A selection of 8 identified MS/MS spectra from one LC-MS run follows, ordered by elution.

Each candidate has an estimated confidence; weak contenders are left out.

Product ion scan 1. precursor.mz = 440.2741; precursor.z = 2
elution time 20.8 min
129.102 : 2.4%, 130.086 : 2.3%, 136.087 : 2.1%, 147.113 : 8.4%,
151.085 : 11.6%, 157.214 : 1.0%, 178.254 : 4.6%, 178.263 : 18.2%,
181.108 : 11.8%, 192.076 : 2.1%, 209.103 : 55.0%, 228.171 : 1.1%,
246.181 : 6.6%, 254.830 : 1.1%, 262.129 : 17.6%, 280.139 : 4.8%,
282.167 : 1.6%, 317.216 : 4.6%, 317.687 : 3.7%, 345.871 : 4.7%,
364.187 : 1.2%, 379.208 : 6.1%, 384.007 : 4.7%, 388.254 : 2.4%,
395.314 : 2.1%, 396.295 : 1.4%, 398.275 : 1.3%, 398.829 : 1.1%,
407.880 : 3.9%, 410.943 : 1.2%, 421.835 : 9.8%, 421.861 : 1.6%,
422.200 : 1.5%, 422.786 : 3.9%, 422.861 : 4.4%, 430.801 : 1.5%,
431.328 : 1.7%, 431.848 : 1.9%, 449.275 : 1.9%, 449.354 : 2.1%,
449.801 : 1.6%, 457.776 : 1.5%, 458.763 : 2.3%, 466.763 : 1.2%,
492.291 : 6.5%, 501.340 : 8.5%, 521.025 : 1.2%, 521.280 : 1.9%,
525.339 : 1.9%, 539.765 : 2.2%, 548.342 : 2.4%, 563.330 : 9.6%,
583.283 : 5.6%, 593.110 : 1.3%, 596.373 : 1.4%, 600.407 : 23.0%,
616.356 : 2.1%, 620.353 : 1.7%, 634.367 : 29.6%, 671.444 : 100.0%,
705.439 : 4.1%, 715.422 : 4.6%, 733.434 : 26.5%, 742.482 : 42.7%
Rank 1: HAAVIAAVK
ID confidence: near certain, 99%
Close rivals: none in contention
Calculated monoisotopic mass: 878.5338 Da
Matched intensity: 76%
Bond coverage: 8 of 8
Fragment matches: {"y7": 671.444, "b2": 209.103, "y8": 742.482, "b7": 634.367, "b8": 733.434, "y6": 600.407, "b3-H2O": 262.129, "a2": 181.108, "b6": 563.330, "y5": 501.340, "y1": 147.113, "y2": 246.181, "b5": 492.291, "b4": 379.208, "b3": 280.139, "b8-H2O": 715.422, "y3": 317.216, "a8": 705.439, "b7 2+": 317.687, "y1-H2O": 129.102, "y4": 388.254, "y1-NH3": 130.086, "b7-H2O": 616.356, "b6 2+": 282.167, "y2-H2O": 228.171}

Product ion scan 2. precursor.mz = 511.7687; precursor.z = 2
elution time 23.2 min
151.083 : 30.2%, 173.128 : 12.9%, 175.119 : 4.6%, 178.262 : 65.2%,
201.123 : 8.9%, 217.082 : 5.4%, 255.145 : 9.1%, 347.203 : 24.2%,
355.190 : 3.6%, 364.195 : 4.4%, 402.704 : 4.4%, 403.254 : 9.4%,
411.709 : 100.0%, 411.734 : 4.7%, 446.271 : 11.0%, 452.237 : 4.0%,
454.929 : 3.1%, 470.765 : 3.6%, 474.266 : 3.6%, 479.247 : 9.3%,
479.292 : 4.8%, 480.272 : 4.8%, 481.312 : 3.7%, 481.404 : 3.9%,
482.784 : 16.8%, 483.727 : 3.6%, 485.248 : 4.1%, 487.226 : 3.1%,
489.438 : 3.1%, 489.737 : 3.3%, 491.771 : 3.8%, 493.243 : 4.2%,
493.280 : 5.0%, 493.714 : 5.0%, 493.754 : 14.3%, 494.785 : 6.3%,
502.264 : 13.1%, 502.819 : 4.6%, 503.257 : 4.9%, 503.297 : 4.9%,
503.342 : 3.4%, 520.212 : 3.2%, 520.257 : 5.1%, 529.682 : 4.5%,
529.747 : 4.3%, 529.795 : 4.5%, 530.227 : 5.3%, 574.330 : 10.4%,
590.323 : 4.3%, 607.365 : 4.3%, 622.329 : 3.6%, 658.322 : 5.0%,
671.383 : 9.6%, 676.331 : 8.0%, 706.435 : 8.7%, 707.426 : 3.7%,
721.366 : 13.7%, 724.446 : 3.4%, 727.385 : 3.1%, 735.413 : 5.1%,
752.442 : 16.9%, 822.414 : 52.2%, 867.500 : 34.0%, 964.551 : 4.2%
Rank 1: TVTM(+15.99)QVTAR
ID confidence: near certain, 99%
Close rivals: none in contention
Calculated monoisotopic mass: 1021.5226 Da
Matched intensity: 40%
Bond coverage: 6 of 8
Fragment matches: {"y7 2+": 411.709, "y7": 822.414, "y3": 347.203, "y6": 721.366, "a2": 173.128, "y4": 446.271, "y5": 574.330, "b2": 201.123, "b6": 676.331, "b6-H2O": 658.322, "prec-NH3 2+": 503.257, "y1": 175.119, "y7-H2O 2+": 402.704, "y8-H2O 2+": 452.237}

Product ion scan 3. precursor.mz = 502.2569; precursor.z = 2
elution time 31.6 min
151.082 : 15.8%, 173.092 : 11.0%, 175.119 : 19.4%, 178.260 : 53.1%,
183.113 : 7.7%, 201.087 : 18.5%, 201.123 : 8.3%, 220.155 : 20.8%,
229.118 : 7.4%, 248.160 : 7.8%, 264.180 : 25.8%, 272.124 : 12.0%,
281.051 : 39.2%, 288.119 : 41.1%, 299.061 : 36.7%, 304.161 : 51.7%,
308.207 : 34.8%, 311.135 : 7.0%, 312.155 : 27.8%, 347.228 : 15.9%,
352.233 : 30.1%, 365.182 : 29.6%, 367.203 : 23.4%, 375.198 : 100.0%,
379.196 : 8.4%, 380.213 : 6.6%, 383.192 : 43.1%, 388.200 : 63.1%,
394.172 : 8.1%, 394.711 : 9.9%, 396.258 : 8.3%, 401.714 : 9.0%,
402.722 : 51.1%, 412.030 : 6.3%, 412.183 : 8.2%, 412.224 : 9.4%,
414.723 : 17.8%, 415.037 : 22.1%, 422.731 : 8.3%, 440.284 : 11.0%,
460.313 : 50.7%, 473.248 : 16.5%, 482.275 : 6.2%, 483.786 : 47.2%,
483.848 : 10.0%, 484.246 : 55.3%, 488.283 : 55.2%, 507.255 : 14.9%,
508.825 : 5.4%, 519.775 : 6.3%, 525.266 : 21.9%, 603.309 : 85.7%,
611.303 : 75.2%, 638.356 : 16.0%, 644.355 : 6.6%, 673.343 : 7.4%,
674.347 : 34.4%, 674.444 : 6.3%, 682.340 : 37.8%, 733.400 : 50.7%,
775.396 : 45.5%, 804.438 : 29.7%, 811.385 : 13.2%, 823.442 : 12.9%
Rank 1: EVTADLAER
ID confidence: near certain, 99%
Close rivals: none in contention
Calculated monoisotopic mass: 1002.4982 Da
Matched intensity: 44%
Bond coverage: 7 of 8
Fragment matches: {"y3": 375.198, "y5": 603.309, "b6-H2O": 611.303, "y7 2+": 388.200, "y4": 488.283, "y2": 304.161, "y7": 775.396, "b4-H2O": 383.192, "internal-TAD": 288.119, "b7-H2O": 682.340, "y6": 674.347, "b3-H2O": 312.155, "y1": 175.119, "b8-H2O": 811.385, "internal-TA": 173.092, "y7-H2O 2+": 379.196, "a2": 201.123, "b2": 229.118}
Further peaks fit a co-eluting peptide: AEAPLRGQY (2+), giving b2 201.087, b3 272.124, y6 733.400, y7 804.438, b8 823.442

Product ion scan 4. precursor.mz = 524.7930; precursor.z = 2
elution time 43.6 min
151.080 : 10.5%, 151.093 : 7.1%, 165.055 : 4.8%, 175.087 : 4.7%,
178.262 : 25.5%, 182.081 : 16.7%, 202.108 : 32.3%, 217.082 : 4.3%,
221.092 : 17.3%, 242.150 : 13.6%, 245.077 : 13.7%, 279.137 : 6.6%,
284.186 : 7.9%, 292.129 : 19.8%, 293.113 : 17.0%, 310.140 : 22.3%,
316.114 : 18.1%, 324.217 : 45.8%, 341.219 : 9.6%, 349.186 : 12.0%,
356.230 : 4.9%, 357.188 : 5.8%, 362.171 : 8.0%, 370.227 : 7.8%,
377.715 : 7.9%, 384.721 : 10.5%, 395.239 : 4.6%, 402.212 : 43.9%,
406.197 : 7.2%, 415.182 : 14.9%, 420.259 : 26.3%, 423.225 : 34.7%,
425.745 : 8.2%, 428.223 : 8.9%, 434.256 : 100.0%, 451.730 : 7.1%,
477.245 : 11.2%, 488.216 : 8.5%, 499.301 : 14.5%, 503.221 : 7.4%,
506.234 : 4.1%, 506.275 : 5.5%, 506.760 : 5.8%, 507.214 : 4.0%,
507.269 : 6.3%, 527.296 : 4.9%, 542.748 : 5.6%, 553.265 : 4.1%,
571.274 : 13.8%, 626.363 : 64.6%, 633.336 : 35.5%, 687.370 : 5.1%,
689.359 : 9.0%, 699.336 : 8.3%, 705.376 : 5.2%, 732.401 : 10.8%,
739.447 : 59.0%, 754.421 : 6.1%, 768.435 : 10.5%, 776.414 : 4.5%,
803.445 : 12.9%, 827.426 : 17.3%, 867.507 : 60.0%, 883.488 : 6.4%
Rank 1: AERAVVLQY
ID confidence: near certain, 99%
Close rivals: none in contention
Calculated monoisotopic mass: 1047.5713 Da
Matched intensity: 46%
Bond coverage: 6 of 8
Fragment matches: {"b8 2+": 434.256, "b6": 626.363, "b8": 867.507, "b7": 739.447, "y3": 423.225, "y2": 310.140, "y2-H2O": 292.129, "y2-NH3": 293.113, "y1": 182.081, "a5": 499.301, "internal-LQ": 242.150, "internal-VLQ": 341.219, "b4": 428.223, "b8-NH3 2+": 425.745, "b7 2+": 370.227, "y3-NH3": 406.197, "b3": 357.188, "b5": 527.296}

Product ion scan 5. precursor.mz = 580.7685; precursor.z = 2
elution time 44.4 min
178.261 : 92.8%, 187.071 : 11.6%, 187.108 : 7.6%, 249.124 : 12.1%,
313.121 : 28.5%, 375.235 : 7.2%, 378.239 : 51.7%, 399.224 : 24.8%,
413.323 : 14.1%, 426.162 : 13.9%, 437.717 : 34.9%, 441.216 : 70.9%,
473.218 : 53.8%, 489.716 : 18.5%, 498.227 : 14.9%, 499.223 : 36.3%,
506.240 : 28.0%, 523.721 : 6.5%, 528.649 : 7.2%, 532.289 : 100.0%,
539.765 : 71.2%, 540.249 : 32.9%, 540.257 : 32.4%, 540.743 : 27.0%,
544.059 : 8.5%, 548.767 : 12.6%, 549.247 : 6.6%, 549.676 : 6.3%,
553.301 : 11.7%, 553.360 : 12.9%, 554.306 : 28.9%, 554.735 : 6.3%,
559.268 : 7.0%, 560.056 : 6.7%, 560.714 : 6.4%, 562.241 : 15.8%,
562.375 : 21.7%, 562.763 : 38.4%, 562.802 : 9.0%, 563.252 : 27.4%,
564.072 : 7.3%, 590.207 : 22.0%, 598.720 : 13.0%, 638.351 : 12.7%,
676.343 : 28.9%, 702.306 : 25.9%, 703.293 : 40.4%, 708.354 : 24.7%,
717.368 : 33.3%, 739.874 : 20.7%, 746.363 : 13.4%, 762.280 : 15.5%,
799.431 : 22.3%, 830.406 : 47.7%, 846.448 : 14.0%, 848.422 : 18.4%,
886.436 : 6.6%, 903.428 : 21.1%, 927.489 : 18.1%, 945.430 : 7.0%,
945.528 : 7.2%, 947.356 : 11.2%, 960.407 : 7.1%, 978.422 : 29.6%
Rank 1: QEGEYIKM(+15.99)F
ID confidence: near certain, 99%
Close rivals: none in contention
Calculated monoisotopic mass: 1159.5220 Da
Matched intensity: 29%
Bond coverage: 6 of 8
Fragment matches: {"y3": 441.216, "b7-H2O": 830.406, "b6-NH3": 703.293, "y5": 717.368, "b8-NH3": 978.422, "y4": 554.306, "y2": 313.121, "b6-H2O": 702.306, "b5-NH3": 590.207, "y7": 903.428, "b8-NH3 2+": 489.716, "b7": 848.422, "b8 2+": 498.227, "b4-H2O": 426.162, "prec-CH4SO 2+": 548.767, "y2-CH4SO": 249.124}

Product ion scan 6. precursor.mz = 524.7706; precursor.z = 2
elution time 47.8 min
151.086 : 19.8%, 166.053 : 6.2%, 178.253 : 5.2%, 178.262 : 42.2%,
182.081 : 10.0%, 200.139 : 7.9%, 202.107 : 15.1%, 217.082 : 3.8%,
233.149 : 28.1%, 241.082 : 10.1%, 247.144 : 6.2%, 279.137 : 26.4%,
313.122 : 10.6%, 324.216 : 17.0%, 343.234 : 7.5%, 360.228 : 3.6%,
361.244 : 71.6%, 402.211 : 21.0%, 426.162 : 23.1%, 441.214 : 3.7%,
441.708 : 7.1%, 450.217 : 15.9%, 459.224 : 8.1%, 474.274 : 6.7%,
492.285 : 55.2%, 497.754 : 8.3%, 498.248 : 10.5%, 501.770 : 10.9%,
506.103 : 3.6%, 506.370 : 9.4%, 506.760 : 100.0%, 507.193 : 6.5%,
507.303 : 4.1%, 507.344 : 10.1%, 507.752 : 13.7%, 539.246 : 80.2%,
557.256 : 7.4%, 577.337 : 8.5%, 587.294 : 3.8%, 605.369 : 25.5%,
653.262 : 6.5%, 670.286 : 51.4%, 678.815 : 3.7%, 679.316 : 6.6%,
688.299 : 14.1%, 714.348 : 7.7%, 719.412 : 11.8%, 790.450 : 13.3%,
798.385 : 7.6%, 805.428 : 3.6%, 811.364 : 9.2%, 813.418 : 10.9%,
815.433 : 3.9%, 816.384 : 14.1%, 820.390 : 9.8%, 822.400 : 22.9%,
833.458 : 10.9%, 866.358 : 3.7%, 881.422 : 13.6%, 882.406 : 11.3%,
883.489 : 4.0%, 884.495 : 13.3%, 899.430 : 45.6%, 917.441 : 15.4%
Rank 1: EEANLMKTL
ID confidence: near certain, 99%
Close rivals: none in contention
Calculated monoisotopic mass: 1047.5270 Da
Matched intensity: 48%
Bond coverage: 7 of 8
Fragment matches: {"b5-H2O": 539.246, "y3": 361.244, "y4": 492.285, "b6-H2O": 670.286, "b8-H2O": 899.430, "y2": 233.149, "y5": 605.369, "b4-H2O": 426.162, "b8-H2O 2+": 450.217, "b8": 917.441, "b6": 688.299, "y7": 790.450, "y6": 719.412, "b2-H2O": 241.082, "b8 2+": 459.224, "b7-H2O": 798.385, "y3-H2O": 343.234, "b5": 557.256, "y4-H2O": 474.274}

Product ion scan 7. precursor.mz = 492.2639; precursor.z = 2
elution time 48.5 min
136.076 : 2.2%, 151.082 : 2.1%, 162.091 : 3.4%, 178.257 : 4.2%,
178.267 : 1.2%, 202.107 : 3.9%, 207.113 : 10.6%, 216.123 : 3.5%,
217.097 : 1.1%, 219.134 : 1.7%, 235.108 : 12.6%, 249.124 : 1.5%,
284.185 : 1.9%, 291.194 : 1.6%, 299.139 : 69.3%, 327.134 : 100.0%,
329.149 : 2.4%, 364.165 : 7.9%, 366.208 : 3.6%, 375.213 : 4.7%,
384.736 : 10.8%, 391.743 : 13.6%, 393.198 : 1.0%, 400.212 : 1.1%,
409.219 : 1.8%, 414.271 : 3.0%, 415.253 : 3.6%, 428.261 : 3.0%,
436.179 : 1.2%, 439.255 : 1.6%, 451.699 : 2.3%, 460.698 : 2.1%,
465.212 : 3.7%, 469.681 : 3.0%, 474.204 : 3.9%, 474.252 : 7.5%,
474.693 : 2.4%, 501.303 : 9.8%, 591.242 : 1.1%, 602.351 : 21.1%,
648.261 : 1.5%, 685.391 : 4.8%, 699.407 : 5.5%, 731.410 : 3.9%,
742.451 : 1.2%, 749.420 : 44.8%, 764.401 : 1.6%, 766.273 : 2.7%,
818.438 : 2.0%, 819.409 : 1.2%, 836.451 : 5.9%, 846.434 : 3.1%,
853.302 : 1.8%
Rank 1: FSFTSPAVK
ID confidence: near certain, 99%
Close rivals: none in contention
Calculated monoisotopic mass: 982.5124 Da
Matched intensity: 33%
Bond coverage: 5 of 8
Fragment matches: {"y7": 749.420, "y6": 602.351, "b2": 235.108, "a2": 207.113, "y5": 501.303, "b3-H2O": 364.165, "y8": 836.451, "y7 2+": 375.213, "y7-H2O": 731.410, "b4-H2O": 465.212, "y7-H2O 2+": 366.208, "y4": 414.271, "y8-H2O": 818.438, "b8-H2O": 819.409, "b2-H2O": 217.097}

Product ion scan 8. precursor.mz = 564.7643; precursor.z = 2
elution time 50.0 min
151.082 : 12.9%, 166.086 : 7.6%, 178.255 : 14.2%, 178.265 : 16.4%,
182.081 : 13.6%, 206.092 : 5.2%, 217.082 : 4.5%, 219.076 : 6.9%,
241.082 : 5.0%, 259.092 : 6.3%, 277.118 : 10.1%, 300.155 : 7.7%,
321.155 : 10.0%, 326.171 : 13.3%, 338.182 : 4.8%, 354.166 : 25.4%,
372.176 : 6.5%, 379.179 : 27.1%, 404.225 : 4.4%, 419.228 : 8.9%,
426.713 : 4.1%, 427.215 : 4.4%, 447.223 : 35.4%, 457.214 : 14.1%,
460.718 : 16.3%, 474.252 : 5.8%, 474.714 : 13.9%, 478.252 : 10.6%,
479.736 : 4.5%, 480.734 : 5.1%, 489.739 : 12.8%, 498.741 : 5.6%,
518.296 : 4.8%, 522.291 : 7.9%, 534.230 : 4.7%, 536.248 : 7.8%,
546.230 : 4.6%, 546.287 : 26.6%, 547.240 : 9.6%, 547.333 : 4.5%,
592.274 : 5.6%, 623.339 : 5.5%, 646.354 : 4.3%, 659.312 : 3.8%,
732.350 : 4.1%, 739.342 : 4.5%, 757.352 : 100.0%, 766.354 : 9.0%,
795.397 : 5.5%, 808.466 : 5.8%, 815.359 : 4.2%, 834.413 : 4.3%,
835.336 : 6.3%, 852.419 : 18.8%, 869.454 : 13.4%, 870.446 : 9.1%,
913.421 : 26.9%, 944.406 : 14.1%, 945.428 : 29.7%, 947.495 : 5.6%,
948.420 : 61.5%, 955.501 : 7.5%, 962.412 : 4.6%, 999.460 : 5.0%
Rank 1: EEIPVHEEF
ID confidence: near certain, 99%
Close rivals: none in contention
Calculated monoisotopic mass: 1127.5135 Da
Matched intensity: 33%
Bond coverage: 3 of 8
Fragment matches: {"y6": 757.352, "b8-H2O": 945.428, "y6 2+": 379.179, "b3-H2O": 354.166, "y7-H2O": 852.419, "y2-H2O": 277.118, "y1": 166.086, "b3": 372.176, "b2": 259.092, "internal-PVHEE": 592.274, "b2-H2O": 241.082, "y6-H2O": 739.342, "y7-H2O 2+ M+1": 427.215, "y7-H2O 2+": 426.713}
Further peaks fit a co-eluting peptide: SEFGNHYLY (2+), giving y1 182.081, b2 217.082, y6 766.354, b7 835.336, y7 913.421, b8 948.420

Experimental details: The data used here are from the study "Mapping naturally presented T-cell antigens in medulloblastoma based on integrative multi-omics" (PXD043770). Organism(s): Homo sapiens. Sample conditions: material: brain tumor tissue; clinical group: medulloblastoma; extract: HLA class I immunoprecipitation (W6/32). A protease was not used on the sample before the peptides were measured. Instrument: Orbitrap Fusion Lumos; fragmentation: CID.